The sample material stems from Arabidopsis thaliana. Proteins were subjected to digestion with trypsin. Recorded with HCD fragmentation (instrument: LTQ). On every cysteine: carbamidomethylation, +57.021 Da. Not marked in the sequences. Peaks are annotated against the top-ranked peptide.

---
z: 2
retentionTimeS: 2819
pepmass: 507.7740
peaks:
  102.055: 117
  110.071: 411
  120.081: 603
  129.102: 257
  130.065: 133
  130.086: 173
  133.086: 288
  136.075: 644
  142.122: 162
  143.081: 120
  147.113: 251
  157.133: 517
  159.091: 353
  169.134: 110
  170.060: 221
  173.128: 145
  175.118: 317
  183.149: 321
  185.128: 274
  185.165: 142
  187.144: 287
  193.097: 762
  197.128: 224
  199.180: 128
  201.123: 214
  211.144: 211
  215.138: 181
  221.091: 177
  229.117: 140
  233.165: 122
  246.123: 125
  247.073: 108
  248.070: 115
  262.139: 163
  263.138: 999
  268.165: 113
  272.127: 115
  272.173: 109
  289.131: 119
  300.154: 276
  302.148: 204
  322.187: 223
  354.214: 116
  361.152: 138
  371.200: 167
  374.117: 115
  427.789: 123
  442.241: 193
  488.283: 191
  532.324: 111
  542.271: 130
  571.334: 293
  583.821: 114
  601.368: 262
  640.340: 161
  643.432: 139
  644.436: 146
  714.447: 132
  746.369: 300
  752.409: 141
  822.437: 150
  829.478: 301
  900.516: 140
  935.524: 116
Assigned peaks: none
First choice: no reliable match
Precursor neutral mass: 1013.533 Da